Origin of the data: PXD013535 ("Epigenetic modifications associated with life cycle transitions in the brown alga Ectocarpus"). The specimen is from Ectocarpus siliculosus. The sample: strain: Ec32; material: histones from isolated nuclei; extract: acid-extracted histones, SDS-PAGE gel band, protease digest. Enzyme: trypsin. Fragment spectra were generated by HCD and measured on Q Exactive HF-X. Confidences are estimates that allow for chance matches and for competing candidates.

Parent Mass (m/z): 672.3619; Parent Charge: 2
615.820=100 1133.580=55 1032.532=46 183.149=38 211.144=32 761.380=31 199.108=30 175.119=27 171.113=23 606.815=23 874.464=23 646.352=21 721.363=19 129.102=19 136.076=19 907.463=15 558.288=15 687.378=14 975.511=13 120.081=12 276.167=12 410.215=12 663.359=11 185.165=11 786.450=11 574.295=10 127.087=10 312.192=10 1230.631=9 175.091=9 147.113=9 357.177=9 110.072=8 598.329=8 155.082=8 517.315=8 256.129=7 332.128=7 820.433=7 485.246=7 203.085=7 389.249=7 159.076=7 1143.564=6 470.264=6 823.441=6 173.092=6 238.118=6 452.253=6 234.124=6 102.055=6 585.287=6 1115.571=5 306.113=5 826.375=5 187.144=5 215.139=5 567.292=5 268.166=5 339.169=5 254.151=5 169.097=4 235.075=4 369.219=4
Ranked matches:
  LPTGTLDEQITR (0.99)
Mods: none
Formula: C57H98N16O21
Calculated monoisotopic mass: 1342.7092 Da
Error: +0.0 ppm
Matched intensity: 68%
Protein match: Uncharacterized protein (Esi_0103_0021, D8LCE7)
Location: 147-158
Organism: Ectocarpus siliculosus
Neutral mass: 1342.709 Da
Cleavage: one end was not made by the enzyme
Stretches of unproven order: none
Ions assigned: {"immonium E": 102.06, "int TG": 159.08, "int PT-CO": 171.11, "y1": 175.12, "a2": 183.15, "int TL-CO": 187.14, "int PT": 199.11, "b2": 211.14, "int TL": 215.14, "int PTG-H2O": 238.12, "int PTG": 256.13, "y2": 276.17, "b3": 312.19, "int PTGT": 357.18, "y3": 389.25, "b5-H2O": 452.25, "b5": 470.26, "y4": 517.32, "y10-H2O^2": 558.29, "y10^2": 567.29, "int PTGTLD": 585.29, "y11-H2O^2": 606.82, "y11^2": 615.82, "y5": 646.35, "precursor-H2O^2": 663.36, "y6": 761.38, "y7": 874.46, "y8": 975.51, "y9": 1032.53, "y10-H2O": 1115.57, "y10": 1133.58, "y11": 1230.63}